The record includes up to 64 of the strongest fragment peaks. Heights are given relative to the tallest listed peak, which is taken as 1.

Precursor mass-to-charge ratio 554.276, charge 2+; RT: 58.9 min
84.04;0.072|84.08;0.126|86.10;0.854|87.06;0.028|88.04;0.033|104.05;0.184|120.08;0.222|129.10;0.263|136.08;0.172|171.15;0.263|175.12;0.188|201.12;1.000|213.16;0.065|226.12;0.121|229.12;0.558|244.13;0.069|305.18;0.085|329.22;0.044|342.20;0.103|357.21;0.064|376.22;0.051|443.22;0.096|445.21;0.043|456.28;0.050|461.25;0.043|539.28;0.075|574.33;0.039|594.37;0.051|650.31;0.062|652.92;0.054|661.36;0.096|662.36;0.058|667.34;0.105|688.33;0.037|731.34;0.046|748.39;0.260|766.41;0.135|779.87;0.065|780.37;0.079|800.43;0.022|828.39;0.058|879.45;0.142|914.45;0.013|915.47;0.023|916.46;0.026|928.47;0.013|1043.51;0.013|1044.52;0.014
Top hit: DLMSSLQSAR, near certain, 99%
Modified residues: none; Chemical formula: C44H78N14O17S; Theoretical neutral mass: 1106.5390 Da; Intensity explained: 53%; Cleavages seen: 6 of 9; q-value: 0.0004; Protein match: Breast cancer type 2 susceptibility protein homolog (Brca2, P97929); Neutral mass: 1106.537 Da; Order not shown by the fragments: D1-L2, Q7-A9
Peak labels:
84.04;0.072 imm Q-NH3|84.08;0.126 ?|86.10;0.854 imm L/I|87.06;0.028 ?|88.04;0.033 a1+|104.05;0.184 imm M|120.08;0.222 ?|129.10;0.263 ?|136.08;0.172 ?|171.15;0.263 ?|175.12;0.188 y1+|201.12;1.000 a2+|213.16;0.065 ?|226.12;0.121 ?|229.12;0.558 b2+|244.13;0.069 ?|305.18;0.085 ?|329.22;0.044 ?|342.20;0.103 ?|357.21;0.064 ?|376.22;0.051 ?|443.22;0.096 ?|445.21;0.043 ?|456.28;0.050 ?|461.25;0.043 y4+|539.28;0.075 ?|574.33;0.039 y5+|594.37;0.051 ?|650.31;0.062 ?|652.92;0.054 ?|661.36;0.096 y6+|662.36;0.058 ?|667.34;0.105 ?|688.33;0.037 ?|731.34;0.046 ?|748.39;0.260 y7+|766.41;0.135 ?|779.87;0.065 ?|780.37;0.079 ?|800.43;0.022 ?|828.39;0.058 ?|879.45;0.142 ?|914.45;0.013 ?|915.47;0.023 ?|916.46;0.026 ?|928.47;0.013 ?|1043.51;0.013 ?|1044.52;0.014 ?

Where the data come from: The sample under study is from Mus musculus. Recorded for this sample: material: nuclear extract; extract: GFP-trap immunoprecipitate. The protein sample was treated with trypsin for digestion. Fragment spectra were generated by HCD and measured on Q Exactive HF-X.